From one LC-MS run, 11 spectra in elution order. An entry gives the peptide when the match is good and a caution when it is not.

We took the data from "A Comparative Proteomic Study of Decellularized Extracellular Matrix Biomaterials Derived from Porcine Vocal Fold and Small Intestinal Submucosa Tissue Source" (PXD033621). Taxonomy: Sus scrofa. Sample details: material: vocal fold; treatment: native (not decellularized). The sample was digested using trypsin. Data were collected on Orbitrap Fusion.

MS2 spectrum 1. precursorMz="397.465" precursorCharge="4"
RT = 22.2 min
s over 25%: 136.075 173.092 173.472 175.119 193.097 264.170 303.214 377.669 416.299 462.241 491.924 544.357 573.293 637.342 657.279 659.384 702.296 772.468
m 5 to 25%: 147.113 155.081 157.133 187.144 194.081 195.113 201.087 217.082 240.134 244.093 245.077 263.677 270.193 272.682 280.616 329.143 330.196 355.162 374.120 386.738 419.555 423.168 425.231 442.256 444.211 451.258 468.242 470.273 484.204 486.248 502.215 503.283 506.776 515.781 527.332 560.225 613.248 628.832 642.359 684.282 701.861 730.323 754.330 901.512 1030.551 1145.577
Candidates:
#1 IAEKDEEIDQLKR (confidence 99%)
Mods: none | Neutral mass: 1585.831 Da
Assignments:
659.38 y5
544.36 y4
637.34 y10++
573.29 y9++
491.92 y12+++
175.12 y1
173.09 int(AE-CO)
416.30 y3
303.21 y2
772.47 y6
264.17 y4-NH3++
425.23 y10+++
374.12 int(DEE)
245.08 int(DE)
386.74 y6++
527.33 y4-NH3
901.51 y7
1145.58 y9
157.13 a2
642.36 y5-NH3
330.20 y5++
201.09 int(AE)
506.78 y8-H2O++
217.08 int(DE-CO)
515.78 y8++
442.26 y7-H2O++
244.09 int(DQ)
502.22 int(EKDE)
1030.55 y8
628.83 y10-NH3++
444.21 int(AEKD)
272.68 y4++
451.26 y7++
468.24 y11+++
701.86 y11++

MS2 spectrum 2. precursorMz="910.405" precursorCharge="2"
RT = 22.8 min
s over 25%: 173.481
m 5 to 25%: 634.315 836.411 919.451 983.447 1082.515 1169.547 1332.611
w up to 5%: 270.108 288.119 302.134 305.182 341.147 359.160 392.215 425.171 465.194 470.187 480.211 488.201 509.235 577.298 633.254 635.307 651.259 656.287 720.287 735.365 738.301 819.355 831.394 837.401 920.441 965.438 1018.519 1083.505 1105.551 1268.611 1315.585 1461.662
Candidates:
#1 ADTAEYSVM[Oxidation]TTGGQSSAK (confidence 99%)
Mods: oxidation on M9 | Neutral mass: 1818.795 Da
Assignments:
1169.55 y12
983.45 y10
1332.61 y13
836.41 y9
1082.52 y11
634.32 y7
919.45 y10-CH4SO
735.37 y8
1105.55 y12-CH4SO
1268.61 y13-CH4SO
488.20 b5
270.11 b3-H2O
341.15 b4-H2O
1461.66 y14
1018.52 y11-CH4SO
288.12 b3
651.26 b6
302.13 int(TAE)
392.22 y4
633.25 b6-H2O
738.30 b7
720.29 b7-H2O
1315.59 y13-NH3
577.30 y6
305.18 y3
819.36 b8-H2O
359.16 b4
965.44 y10-H2O
470.19 b5-H2O

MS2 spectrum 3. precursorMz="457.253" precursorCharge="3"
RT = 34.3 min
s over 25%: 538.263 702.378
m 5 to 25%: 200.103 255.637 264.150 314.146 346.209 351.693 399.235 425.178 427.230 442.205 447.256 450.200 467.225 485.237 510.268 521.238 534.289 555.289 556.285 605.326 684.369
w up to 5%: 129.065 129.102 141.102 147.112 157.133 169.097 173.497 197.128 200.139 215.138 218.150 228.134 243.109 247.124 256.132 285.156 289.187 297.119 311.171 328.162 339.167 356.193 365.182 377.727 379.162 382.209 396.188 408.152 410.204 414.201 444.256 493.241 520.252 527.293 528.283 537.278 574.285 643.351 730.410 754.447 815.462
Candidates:
#1 GAAQNIIPASTGAAK (confidence 99%)
Mods: none | Neutral mass: 1368.737 Da
Assignments:
702.38 y8
538.26 b6-NH3
555.29 b6
351.69 y8++
534.29 y6
605.33 y7
442.21 b5
425.18 b5-NH3
314.15 int(AQN)
427.23 int(AQNI)
200.10 b3
346.21 y4
447.26 y5
485.24 int(PASTGA)
684.37 y8-H2O
200.14 y2-H2O
527.29 a6
356.19 int(QNI)
243.11 int(QN)
129.10 y1-H2O
141.10 int(PA-CO)
169.10 int(PA)
129.07 b2
228.13 int(NI)
328.16 b4
218.15 y2
147.11 y1
537.28 b6-H2O
256.13 int(PAS)
815.46 y9
289.19 y3
414.20 int(PASTG)

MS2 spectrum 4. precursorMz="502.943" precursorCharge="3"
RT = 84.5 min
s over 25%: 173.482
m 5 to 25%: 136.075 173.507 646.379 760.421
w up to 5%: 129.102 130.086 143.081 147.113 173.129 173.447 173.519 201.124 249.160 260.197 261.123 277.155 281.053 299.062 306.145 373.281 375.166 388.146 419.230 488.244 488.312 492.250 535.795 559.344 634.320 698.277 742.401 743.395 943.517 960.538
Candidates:
#1 AAYLQSLNSADLLK (confidence 99%)
Mods: none | Neutral mass: 1505.807 Da
Assignments:
760.42 y7
136.08 imm(Y)
646.38 y6
743.40 y7-NH3
306.15 b3
559.34 y5
634.32 b6
419.23 b4
960.54 y9
488.31 y4
147.11 y1
260.20 y2
129.10 y1-H2O
943.52 y9-NH3
143.08 b2
373.28 y3
535.80 y10-H2O++
388.15 int(NSAD)
130.09 y1-NH3
492.25 int(YLQS)

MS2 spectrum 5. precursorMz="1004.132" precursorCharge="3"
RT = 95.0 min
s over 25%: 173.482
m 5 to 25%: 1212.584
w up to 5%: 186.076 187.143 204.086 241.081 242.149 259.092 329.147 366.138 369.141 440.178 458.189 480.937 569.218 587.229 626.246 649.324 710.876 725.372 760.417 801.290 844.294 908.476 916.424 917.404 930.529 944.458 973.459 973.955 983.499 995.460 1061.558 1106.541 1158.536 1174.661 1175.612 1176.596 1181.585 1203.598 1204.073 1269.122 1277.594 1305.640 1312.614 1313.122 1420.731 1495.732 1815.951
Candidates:
#1 EEQAEPDGTEDADKSAYLMGLNSADLLK (confidence 90%)
Mods: none | Neutral mass: 3009.374 Da
Assignments:
1212.58 y23++
369.14 b3-H2O
440.18 b4-H2O
930.53 y9
1313.12 y25++ 13C
1061.56 y10
1106.54 y21++
587.23 b5
458.19 b4
1174.66 y11
1312.61 y25++
241.08 b2-H2O
1204.07 y23-NH3++
760.42 y7
187.14 y3++
1203.60 y23-H2O++
259.09 b2
569.22 b5-H2O
329.15 int(EQA)

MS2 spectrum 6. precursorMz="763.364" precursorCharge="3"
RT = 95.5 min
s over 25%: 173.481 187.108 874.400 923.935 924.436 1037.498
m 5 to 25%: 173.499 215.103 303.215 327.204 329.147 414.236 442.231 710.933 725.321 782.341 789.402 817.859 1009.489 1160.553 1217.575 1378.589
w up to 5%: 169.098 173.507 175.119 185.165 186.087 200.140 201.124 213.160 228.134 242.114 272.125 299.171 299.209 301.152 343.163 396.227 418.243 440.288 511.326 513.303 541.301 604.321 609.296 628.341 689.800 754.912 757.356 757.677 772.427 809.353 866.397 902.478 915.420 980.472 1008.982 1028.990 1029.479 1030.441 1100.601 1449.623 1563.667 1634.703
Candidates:
#1 DVGGIVLANAC[Carboxymethyl]GPC[Carboxymethyl]IGQWDRK (confidence 99%)
Mods: carboxymethylation on C11 and carboxymethylation on C14 | Neutral mass: 2287.070 Da
Assignments:
924.44 y16++ 13C
187.11 a2
923.94 y16++
1037.50 y19++
874.40 y15++
817.86 y14++
329.15 b4
1217.58 y10
1378.59 y11
782.34 y13++
414.24 a5
442.23 b5
789.40 y6
215.10 b2
303.22 y2
1160.55 y9
1009.49 y18++ 13C
725.32 y12++
327.20 int(VGGI)
1008.98 y18++
1634.70 y14
1563.67 y13
689.80 y11++
1449.62 y12
228.13 int(GGI)
980.47 y17++
541.30 b6
185.17 int(IV-CO)
272.13 b3
604.32 y4
915.42 y16-NH3++
213.16 int(IV)
902.48 y7
513.30 a6
1028.99 y19-NH3++
609.30 y10++
186.09 int(AN)
301.15 a4
418.24 y3
809.35 y14-NH3++
299.17 int(LAN)
757.36 precursor-H2O+++

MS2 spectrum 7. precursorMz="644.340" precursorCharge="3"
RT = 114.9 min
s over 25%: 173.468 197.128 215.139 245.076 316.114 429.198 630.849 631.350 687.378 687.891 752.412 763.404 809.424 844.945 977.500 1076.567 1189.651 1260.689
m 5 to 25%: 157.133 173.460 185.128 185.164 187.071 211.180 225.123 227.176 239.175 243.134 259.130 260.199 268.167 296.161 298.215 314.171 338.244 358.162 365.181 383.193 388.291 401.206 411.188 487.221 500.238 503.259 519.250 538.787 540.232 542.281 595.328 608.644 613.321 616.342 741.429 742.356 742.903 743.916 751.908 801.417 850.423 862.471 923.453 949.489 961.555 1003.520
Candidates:
#1 ELADEIALVDVMEDKLK (confidence 99%)
Mods: none | Neutral mass: 1929.998 Da
Assignments:
977.50 y8
215.14 a2
1076.57 y9
631.35 y11++ 13C
630.85 y11++
1260.69 y11
763.40 y6
1189.65 y10
844.95 y15++
316.11 int(ADE)
429.20 b4
245.08 int(DE)
809.42 y14++
752.41 y13++ 13C
862.47 y7
187.07 int(AD)
411.19 b4-H2O
538.79 y9++
751.91 y13++
243.13 b2
595.33 y10++
225.12 b2-H2O
742.90 y13-H2O++
296.16 b3-H2O
185.13 int(LA)
358.16 int(DEI)
388.29 y3
540.23 b5-H2O
157.13 int(LA-CO)
298.22 int(IAL)
742.36 b7
314.17 b3
260.20 y2
401.21 a4

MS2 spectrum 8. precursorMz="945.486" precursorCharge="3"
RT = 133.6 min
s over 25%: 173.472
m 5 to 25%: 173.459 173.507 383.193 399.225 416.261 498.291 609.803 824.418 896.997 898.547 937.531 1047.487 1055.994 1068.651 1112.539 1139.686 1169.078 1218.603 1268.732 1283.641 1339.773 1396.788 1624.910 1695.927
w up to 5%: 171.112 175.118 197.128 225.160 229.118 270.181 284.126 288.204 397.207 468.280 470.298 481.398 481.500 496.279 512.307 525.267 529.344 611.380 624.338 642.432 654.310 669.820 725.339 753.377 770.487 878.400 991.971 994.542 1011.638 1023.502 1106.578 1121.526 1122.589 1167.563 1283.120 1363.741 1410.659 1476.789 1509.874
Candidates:
#1 GLVEVIIQNLTEDDKGSYTAQLQDGK (confidence 90%)
Mods: none | Protein match: Myomesin-3 (MYOM3, A0A4X1VZ22) | Protein positions: 1221-1246 | Neutral mass: 2833.436 Da
Assignments:
1218.60 y22++
1169.08 y21++
1112.54 y20++
399.23 b4
1047.49 y19-NH3++
498.29 b5
1055.99 y19++
991.97 y18++
270.18 b3
1283.12 y23++
611.38 b6
878.40 y16++
1410.66 y13
171.11 b2
470.30 a5
1023.50 y9
1167.56 y11

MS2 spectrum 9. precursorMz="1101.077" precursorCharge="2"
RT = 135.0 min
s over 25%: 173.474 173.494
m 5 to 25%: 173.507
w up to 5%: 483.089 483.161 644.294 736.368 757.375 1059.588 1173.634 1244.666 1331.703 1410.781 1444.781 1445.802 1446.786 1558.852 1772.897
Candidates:
#1 GTLEDQIISANPLLEAFGNAK (confidence 90%)
Mods: none | Neutral mass: 2200.139 Da
Assignments:
1331.70 y13
1059.59 y10
1444.78 y14
1173.63 y11
757.38 b7
1244.67 y12
736.37 y7
644.29 b6

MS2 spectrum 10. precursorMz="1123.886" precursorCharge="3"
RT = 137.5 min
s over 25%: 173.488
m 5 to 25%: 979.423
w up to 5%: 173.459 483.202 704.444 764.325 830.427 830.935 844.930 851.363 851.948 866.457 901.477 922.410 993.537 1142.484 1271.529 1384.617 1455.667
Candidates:
#1 VLGAHIIGPGAGEMINEAALALEYGASC[Carboxymethyl]EDIAR (confidence 90%)
Mods: carboxymethylation on C28 | Neutral mass: 3368.636 Da
Assignments:
979.42 y9
1142.48 y10
1271.53 y11
1384.62 y12
851.36 y7
901.48 b19++
993.54 b21++
830.94 b17++ 13C
1455.67 y13
922.41 y8
764.33 y6
830.43 b17++
704.44 b7

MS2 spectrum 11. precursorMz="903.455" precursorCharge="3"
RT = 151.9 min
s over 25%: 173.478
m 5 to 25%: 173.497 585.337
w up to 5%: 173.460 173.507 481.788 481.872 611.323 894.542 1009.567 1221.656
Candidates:
#1 VLLSIC[Carboxymethyl]SLLC[Carboxymethyl]DPNPDDPLVPEIAR (confidence 60%)
#2 none of these (confidence 40%)
Neutral mass: 2707.343 Da
Assignments:
585.34 y5
894.54 y8
1221.66 y11
1009.57 y9
611.32 y11++